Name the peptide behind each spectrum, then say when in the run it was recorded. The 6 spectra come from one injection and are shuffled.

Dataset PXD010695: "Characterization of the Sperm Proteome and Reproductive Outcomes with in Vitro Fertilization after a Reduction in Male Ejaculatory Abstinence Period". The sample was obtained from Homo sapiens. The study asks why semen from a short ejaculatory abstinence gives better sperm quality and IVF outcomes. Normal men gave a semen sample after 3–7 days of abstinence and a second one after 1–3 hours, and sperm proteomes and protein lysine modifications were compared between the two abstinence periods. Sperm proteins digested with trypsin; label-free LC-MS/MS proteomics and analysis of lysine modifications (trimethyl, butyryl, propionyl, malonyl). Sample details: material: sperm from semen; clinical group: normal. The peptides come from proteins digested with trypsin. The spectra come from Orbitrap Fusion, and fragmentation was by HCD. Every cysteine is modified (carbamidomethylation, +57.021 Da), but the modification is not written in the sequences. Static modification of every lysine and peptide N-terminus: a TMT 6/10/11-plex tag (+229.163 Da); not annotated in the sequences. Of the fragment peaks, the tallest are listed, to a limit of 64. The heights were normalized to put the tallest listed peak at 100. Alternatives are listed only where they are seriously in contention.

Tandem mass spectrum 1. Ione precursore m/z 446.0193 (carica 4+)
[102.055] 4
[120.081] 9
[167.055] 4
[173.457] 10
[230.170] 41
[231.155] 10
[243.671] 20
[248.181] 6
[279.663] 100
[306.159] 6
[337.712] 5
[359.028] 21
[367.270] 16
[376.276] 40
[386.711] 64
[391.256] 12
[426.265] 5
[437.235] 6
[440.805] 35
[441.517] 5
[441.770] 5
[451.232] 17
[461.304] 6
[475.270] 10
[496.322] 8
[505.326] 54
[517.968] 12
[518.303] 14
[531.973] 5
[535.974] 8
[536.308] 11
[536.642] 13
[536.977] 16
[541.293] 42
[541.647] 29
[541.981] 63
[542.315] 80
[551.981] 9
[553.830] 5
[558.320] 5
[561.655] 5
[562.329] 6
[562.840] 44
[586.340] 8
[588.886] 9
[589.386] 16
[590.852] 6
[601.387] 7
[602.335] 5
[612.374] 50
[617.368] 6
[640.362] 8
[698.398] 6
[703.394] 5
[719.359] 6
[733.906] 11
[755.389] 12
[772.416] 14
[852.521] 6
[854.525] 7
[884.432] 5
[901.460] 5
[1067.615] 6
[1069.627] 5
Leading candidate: RGDVDEFKK, 0.99
Annotation:
[102.055] 4 "imm. E"
[120.081] 9 "imm. F"
[167.055] 4 "?"
[173.457] 10 "?"
[230.170] 41 "intact tag"
[231.155] 10 "?"
[243.671] 20 "?"
[248.181] 6 "?"
[279.663] 100 "b3++"
[306.159] 6 "?"
[337.712] 5 "?"
[359.028] 21 "?"
[367.270] 16 "y2++"
[376.276] 40 "y1"
[386.711] 64 "b5++"
[391.256] 12 "?"
[426.265] 5 "b2-NH3"
[437.235] 6 "?"
[440.805] 35 "y3++"
[441.517] 5 "prec-H2O++++"
[441.770] 5 "prec-H2O++++ isotope"
[451.232] 17 "b6++"
[461.304] 6 "?"
[475.270] 10 "?"
[496.322] 8 "y4-H2O++"
[505.326] 54 "y4++"
[517.968] 12 "?"
[518.303] 14 "?"
[531.973] 5 "?"
[535.974] 8 "?"
[536.308] 11 "?"
[536.642] 13 "?"
[536.977] 16 "?"
[541.293] 42 "b3-NH3"
[541.647] 29 "?"
[541.981] 63 "?"
[542.315] 80 "?"
[551.981] 9 "?"
[553.830] 5 "y5-H2O++"
[558.320] 5 "b3"
[561.655] 5 "?"
[562.329] 6 "?"
[562.840] 44 "y5++"
[586.340] 8 "?"
[588.886] 9 "?"
[589.386] 16 "?"
[590.852] 6 "?"
[601.387] 7 "?"
[602.335] 5 "?"
[612.374] 50 "y6++"
[617.368] 6 "?"
[640.362] 8 "b4-NH3"
[698.398] 6 "y8++"
[703.394] 5 "b8++"
[719.359] 6 "?"
[733.906] 11 "?"
[755.389] 12 "b5-NH3"
[772.416] 14 "b5"
[852.521] 6 "?"
[854.525] 7 "?"
[884.432] 5 "b6-NH3"
[901.460] 5 "b6"
[1067.615] 6 "?"
[1069.627] 5 "?"
Eluted at 16.2 min

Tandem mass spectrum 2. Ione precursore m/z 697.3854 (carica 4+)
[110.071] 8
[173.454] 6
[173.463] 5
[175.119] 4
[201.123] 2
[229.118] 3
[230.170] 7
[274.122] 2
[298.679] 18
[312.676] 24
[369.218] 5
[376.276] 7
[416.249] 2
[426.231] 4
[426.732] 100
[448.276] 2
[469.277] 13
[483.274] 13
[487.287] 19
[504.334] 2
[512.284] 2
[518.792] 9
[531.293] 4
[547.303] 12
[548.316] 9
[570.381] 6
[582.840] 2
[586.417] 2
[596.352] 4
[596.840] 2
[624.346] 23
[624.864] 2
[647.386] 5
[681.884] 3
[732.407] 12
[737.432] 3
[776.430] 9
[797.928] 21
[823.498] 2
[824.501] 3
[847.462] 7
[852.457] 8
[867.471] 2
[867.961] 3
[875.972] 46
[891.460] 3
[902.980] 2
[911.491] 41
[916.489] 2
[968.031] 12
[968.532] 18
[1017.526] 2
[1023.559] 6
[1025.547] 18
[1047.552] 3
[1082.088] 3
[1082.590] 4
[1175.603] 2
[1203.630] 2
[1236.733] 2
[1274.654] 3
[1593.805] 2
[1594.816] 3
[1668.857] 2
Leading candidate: WAHLDIAGVMTNKDEVPYLR, 0.99
Annotation:
[110.071] 8 "imm. H"
[173.454] 6 "?"
[173.463] 5 "?"
[175.119] 4 "y1"
[201.123] 2 "internal LD-CO"
[229.118] 3 "internal LD"
[230.170] 7 "intact tag"
[274.122] 2 "?"
[298.679] 18 "?"
[312.676] 24 "b3++"
[369.218] 5 "b4++"
[376.276] 7 "?"
[416.249] 2 "b1"
[426.231] 4 "?"
[426.732] 100 "b5++"
[448.276] 2 "?"
[469.277] 13 "b2-H2O"
[483.274] 13 "b6++"
[487.287] 19 "b2"
[504.334] 2 "?"
[512.284] 2 "?"
[518.792] 9 "b7++"
[531.293] 4 "y4-NH3"
[547.303] 12 "b8++"
[548.316] 9 "y4"
[570.381] 6 "?"
[582.840] 2 "?"
[586.417] 2 "?"
[596.352] 4 "a3"
[596.840] 2 "b9++"
[624.346] 23 "b3"
[624.864] 2 "y8++"
[647.386] 5 "y5"
[681.884] 3 "y9++"
[732.407] 12 "y10++"
[737.432] 3 "b4"
[776.430] 9 "y6"
[797.928] 21 "y11++"
[823.498] 2 "?"
[824.501] 3 "?"
[847.462] 7 "y12++"
[852.457] 8 "b5"
[867.471] 2 "?"
[867.961] 3 "?"
[875.972] 46 "y13++"
[891.460] 3 "y7"
[902.980] 2 "y14-NH3++"
[911.491] 41 "y14++"
[916.489] 2 "?"
[968.031] 12 "y15++"
[968.532] 18 "y15++ isotope"
[1017.526] 2 "?"
[1023.559] 6 "?"
[1025.547] 18 "y16++"
[1047.552] 3 "?"
[1082.088] 3 "y17++"
[1082.590] 4 "y17++ isotope"
[1175.603] 2 "?"
[1203.630] 2 "?"
[1236.733] 2 "?"
[1274.654] 3 "?"
[1593.805] 2 "?"
[1594.816] 3 "?"
[1668.857] 2 "?"
Eluted at 31.0 min

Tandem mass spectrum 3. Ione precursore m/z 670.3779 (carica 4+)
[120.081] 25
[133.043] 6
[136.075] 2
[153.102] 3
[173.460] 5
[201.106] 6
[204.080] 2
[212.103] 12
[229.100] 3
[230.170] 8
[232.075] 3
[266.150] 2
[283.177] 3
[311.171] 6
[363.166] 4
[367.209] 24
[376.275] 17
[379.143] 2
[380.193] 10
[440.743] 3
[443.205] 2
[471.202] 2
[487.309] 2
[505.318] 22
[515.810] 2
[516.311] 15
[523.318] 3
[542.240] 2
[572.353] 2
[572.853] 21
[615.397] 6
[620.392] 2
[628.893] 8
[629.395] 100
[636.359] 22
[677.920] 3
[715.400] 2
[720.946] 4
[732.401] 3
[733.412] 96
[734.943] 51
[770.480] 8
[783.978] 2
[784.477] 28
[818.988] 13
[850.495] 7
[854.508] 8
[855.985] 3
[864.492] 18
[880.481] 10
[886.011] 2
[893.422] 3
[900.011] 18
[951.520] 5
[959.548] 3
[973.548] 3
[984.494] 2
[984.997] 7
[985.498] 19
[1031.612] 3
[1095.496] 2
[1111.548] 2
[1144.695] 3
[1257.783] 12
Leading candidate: DTIKDLLPNVCAFPMEK, 0.99
Annotation:
[120.081] 25 "imm. F"
[133.043] 6 "imm. C(cam)"
[136.075] 2 "?"
[153.102] 3 "?"
[173.460] 5 "?"
[201.106] 6 "internal PM-CO"
[204.080] 2 "internal CA-CO"
[212.103] 12 "internal PN"
[229.100] 3 "internal PM"
[230.170] 8 "intact tag"
[232.075] 3 "internal CA"
[266.150] 2 "?"
[283.177] 3 "?"
[311.171] 6 "internal PNV"
[363.166] 4 "?"
[367.209] 24 "y4++"
[376.275] 17 "y1"
[379.143] 2 "internal CAF"
[380.193] 10 "?"
[440.743] 3 "y5++"
[443.205] 2 "?"
[471.202] 2 "internal PNVC"
[487.309] 2 "y2-H2O"
[505.318] 22 "y2"
[515.810] 2 "?"
[516.311] 15 "b5++"
[523.318] 3 "?"
[542.240] 2 "internal PNVCA"
[572.353] 2 "?"
[572.853] 21 "b6++"
[615.397] 6 "?"
[620.392] 2 "b7-H2O++"
[628.893] 8 "?"
[629.395] 100 "b7++"
[636.359] 22 "y3"
[677.920] 3 "b8++"
[715.400] 2 "y4-H2O"
[720.946] 4 "?"
[732.401] 3 "?"
[733.412] 96 "y4"
[734.943] 51 "b9++"
[770.480] 8 "?"
[783.978] 2 "?"
[784.477] 28 "b10++"
[818.988] 13 "?"
[850.495] 7 "?"
[854.508] 8 "?"
[855.985] 3 "b11-NH3++"
[864.492] 18 "b11++"
[880.481] 10 "y5"
[886.011] 2 "?"
[893.422] 3 "?"
[900.011] 18 "b12++"
[951.520] 5 "y6"
[959.548] 3 "?"
[973.548] 3 "b13++"
[984.494] 2 "?"
[984.997] 7 "?"
[985.498] 19 "?"
[1031.612] 3 "b5"
[1095.496] 2 "?"
[1111.548] 2 "y7"
[1144.695] 3 "b6"
[1257.783] 12 "b7"
Eluted at 33.0 min

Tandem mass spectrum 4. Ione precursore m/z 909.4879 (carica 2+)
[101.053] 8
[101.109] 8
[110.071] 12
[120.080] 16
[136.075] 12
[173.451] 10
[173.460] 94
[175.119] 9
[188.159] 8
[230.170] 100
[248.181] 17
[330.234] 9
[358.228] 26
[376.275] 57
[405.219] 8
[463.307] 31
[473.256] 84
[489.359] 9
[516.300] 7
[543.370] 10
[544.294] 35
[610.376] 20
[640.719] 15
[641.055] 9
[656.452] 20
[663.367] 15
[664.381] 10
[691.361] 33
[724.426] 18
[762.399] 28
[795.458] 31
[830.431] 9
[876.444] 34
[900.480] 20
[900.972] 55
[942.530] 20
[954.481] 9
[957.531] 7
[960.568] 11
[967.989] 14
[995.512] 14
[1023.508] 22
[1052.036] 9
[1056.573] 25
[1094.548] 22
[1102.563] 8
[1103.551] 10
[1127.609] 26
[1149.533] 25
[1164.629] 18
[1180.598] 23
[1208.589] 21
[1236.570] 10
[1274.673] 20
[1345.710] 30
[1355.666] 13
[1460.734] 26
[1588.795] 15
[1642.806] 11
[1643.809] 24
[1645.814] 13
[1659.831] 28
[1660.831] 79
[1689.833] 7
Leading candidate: QDAFANFANFSK, 0.99
Annotation:
[101.053] 8 "?"
[101.109] 8 "?"
[110.071] 12 "?"
[120.080] 16 "imm. F"
[136.075] 12 "?"
[173.451] 10 "?"
[173.460] 94 "?"
[175.119] 9 "?"
[188.159] 8 "?"
[230.170] 100 "intact tag"
[248.181] 17 "?"
[330.234] 9 "a1"
[358.228] 26 "b1"
[376.275] 57 "y1"
[405.219] 8 "?"
[463.307] 31 "y2"
[473.256] 84 "b2"
[489.359] 9 "?"
[516.300] 7 "a3"
[543.370] 10 "?"
[544.294] 35 "b3"
[610.376] 20 "y3"
[640.719] 15 "?"
[641.055] 9 "?"
[656.452] 20 "?"
[663.367] 15 "a4"
[664.381] 10 "?"
[691.361] 33 "b4"
[724.426] 18 "y4"
[762.399] 28 "b5"
[795.458] 31 "y5"
[830.431] 9 "?"
[876.444] 34 "b6"
[900.480] 20 "prec-H2O++"
[900.972] 55 "prec-NH3++"
[942.530] 20 "y6"
[954.481] 9 "?"
[957.531] 7 "?"
[960.568] 11 "?"
[967.989] 14 "?"
[995.512] 14 "a7"
[1023.508] 22 "b7"
[1052.036] 9 "?"
[1056.573] 25 "y7"
[1094.548] 22 "b8"
[1102.563] 8 "?"
[1103.551] 10 "?"
[1127.609] 26 "y8"
[1149.533] 25 "?"
[1164.629] 18 "?"
[1180.598] 23 "a9"
[1208.589] 21 "b9"
[1236.570] 10 "?"
[1274.673] 20 "y9"
[1345.710] 30 "y10"
[1355.666] 13 "b10"
[1460.734] 26 "y11"
[1588.795] 15 "?"
[1642.806] 11 "?"
[1643.809] 24 "?"
[1645.814] 13 "?"
[1659.831] 28 "?"
[1660.831] 79 "?"
[1689.833] 7 "?"
Eluted at 30.5 min

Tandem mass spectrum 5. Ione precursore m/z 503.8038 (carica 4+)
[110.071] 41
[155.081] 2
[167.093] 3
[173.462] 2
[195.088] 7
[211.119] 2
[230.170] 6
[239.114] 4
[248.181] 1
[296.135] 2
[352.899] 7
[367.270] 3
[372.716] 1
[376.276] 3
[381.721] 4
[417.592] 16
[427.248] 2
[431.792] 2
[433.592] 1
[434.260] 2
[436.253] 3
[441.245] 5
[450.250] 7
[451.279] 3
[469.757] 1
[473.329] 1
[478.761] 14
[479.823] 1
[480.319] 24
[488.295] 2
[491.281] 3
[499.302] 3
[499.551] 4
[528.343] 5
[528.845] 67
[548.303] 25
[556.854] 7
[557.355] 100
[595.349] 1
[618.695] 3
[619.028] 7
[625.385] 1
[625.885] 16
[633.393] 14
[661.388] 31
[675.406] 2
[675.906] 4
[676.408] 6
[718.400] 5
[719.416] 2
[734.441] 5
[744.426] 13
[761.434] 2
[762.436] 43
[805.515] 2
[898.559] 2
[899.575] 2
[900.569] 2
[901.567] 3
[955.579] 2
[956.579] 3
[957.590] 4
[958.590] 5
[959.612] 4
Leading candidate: GFGGITHGPPEKK, 0.99
Annotation:
[110.071] 41 "imm. H"
[155.081] 2 "internal GP"
[167.093] 3 "internal HG-CO"
[173.462] 2 "?"
[195.088] 7 "internal HG"
[211.119] 2 "internal TH-CO"
[230.170] 6 "intact tag"
[239.114] 4 "internal TH"
[248.181] 1 "?"
[296.135] 2 "internal THG"
[352.899] 7 "y5+++"
[367.270] 3 "y2++"
[372.716] 1 "?"
[376.276] 3 "y1"
[381.721] 4 "?"
[417.592] 16 "y7+++"
[427.248] 2 "?"
[431.792] 2 "y3++"
[433.592] 1 "?"
[434.260] 2 "b2"
[436.253] 3 "?"
[441.245] 5 "b7-H2O++"
[450.250] 7 "b7++"
[451.279] 3 "y8+++"
[469.757] 1 "b8-H2O++"
[473.329] 1 "?"
[478.761] 14 "b8++"
[479.823] 1 "?"
[480.319] 24 "y4++"
[488.295] 2 "?"
[491.281] 3 "b3"
[499.302] 3 "prec-H2O++++"
[499.551] 4 "prec-NH3++++"
[528.343] 5 "?"
[528.845] 67 "y5++"
[548.303] 25 "b4"
[556.854] 7 "?"
[557.355] 100 "y6++"
[595.349] 1 "?"
[618.695] 3 "?"
[619.028] 7 "?"
[625.385] 1 "?"
[625.885] 16 "y7++"
[633.393] 14 "a5"
[661.388] 31 "b5"
[675.406] 2 "?"
[675.906] 4 "?"
[676.408] 6 "y8++"
[718.400] 5 "?"
[719.416] 2 "?"
[734.441] 5 "a6"
[744.426] 13 "b6-H2O"
[761.434] 2 "?"
[762.436] 43 "b6"
[805.515] 2 "?"
[898.559] 2 "?"
[899.575] 2 "?"
[900.569] 2 "?"
[901.567] 3 "?"
[955.579] 2 "?"
[956.579] 3 "?"
[957.590] 4 "?"
[958.590] 5 "?"
[959.612] 4 "?"
Eluted at 17.9 min

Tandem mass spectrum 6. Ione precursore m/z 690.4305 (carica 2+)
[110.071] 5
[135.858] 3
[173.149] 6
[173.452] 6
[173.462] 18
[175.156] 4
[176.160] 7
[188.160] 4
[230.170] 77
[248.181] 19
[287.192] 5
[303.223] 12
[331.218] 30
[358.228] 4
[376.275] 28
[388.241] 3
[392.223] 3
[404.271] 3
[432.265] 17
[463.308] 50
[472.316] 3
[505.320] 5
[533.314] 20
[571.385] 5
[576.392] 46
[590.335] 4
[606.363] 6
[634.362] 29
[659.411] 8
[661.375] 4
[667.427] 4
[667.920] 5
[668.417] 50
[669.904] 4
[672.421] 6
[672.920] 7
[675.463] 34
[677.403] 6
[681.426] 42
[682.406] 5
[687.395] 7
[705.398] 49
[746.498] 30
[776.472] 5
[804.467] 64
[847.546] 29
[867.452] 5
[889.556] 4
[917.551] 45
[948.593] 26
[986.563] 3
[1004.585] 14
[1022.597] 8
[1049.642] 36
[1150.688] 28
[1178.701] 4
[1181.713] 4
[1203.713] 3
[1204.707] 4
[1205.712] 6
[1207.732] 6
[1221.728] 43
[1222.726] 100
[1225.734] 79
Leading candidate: TTTTAVISK, 0.99
Annotation:
[110.071] 5 "?"
[135.858] 3 "?"
[173.149] 6 "?"
[173.452] 6 "?"
[173.462] 18 "?"
[175.156] 4 "?"
[176.160] 7 "?"
[188.160] 4 "?"
[230.170] 77 "intact tag"
[248.181] 19 "?"
[287.192] 5 "?"
[303.223] 12 "a1"
[331.218] 30 "b1"
[358.228] 4 "?"
[376.275] 28 "y1"
[388.241] 3 "?"
[392.223] 3 "?"
[404.271] 3 "a2"
[432.265] 17 "b2"
[463.308] 50 "y2"
[472.316] 3 "?"
[505.320] 5 "a3"
[533.314] 20 "b3"
[571.385] 5 "?"
[576.392] 46 "y3"
[590.335] 4 "?"
[606.363] 6 "a4"
[634.362] 29 "b4"
[659.411] 8 "?"
[661.375] 4 "?"
[667.427] 4 "?"
[667.920] 5 "?"
[668.417] 50 "?"
[669.904] 4 "?"
[672.421] 6 "?"
[672.920] 7 "?"
[675.463] 34 "y4"
[677.403] 6 "a5"
[681.426] 42 "prec-H2O++"
[682.406] 5 "?"
[687.395] 7 "?"
[705.398] 49 "b5"
[746.498] 30 "y5"
[776.472] 5 "a6"
[804.467] 64 "b6"
[847.546] 29 "y6"
[867.452] 5 "?"
[889.556] 4 "a7"
[917.551] 45 "b7"
[948.593] 26 "y7"
[986.563] 3 "?"
[1004.585] 14 "b8"
[1022.597] 8 "?"
[1049.642] 36 "y8"
[1150.688] 28 "?"
[1178.701] 4 "?"
[1181.713] 4 "?"
[1203.713] 3 "?"
[1204.707] 4 "?"
[1205.712] 6 "?"
[1207.732] 6 "?"
[1221.728] 43 "?"
[1222.726] 100 "?"
[1225.734] 79 "?"
Eluted at 18.0 min